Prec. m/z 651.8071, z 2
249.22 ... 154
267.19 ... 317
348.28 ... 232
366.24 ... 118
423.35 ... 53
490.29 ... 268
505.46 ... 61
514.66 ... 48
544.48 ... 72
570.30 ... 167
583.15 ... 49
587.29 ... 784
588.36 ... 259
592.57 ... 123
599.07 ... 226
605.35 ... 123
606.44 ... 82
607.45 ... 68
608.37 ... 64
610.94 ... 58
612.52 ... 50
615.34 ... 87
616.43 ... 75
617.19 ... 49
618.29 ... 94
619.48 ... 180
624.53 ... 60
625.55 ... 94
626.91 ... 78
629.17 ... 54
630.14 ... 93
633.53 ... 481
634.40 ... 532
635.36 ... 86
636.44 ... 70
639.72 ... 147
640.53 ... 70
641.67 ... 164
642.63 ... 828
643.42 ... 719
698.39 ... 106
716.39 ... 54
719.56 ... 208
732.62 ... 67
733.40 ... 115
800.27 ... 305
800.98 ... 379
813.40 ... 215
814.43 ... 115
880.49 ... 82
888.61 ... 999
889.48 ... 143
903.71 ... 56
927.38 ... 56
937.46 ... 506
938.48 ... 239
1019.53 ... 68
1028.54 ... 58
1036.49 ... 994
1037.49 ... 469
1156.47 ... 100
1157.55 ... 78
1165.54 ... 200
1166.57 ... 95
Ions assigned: 249.22 b2-H2O, 267.19 b2, 348.28 b3-H2O, 366.24 b3, 423.35 b4, 490.29 y4, 570.30 b5, 605.35 y5, 642.63 prec-H2O^2, 698.39 b6, 716.39 y6-NH3, 733.40 y6, 813.40 b7, 814.43 b7 iso1, 880.49 y7, 927.38 b8, 937.46 y8, 938.48 y8 iso1, 1019.53 y9-NH3, 1028.54 b9, 1036.49 y9, 1037.49 y9 iso1, 1156.47 b10, 1157.55 b10 iso1, 1165.54 y10, 1166.57 y10 iso1
Candidate: HEVGFQDNTQK
Estimated confidence: high, 99%
Alternative assignments: none in contention
Mods: none | Elemental formula: C55H83N17O20 | Theoretical neutral mass: 1301.6000 Da | Precursor mass error: -0.3 ppm | Matched intensity: 45% | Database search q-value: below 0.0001 | Precursor neutral mass: 1301.600 Da

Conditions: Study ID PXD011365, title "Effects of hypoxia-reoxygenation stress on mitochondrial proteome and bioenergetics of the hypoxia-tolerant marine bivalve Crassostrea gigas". Sample organism: Magallana gigas. Sample conditions: material: gill mitochondria; extract: phosphoprotein-enriched mitochondrial proteins. Proteolysis was carried out with trypsin. Fragment masses are of low resolution, good to about 0.5 m/z.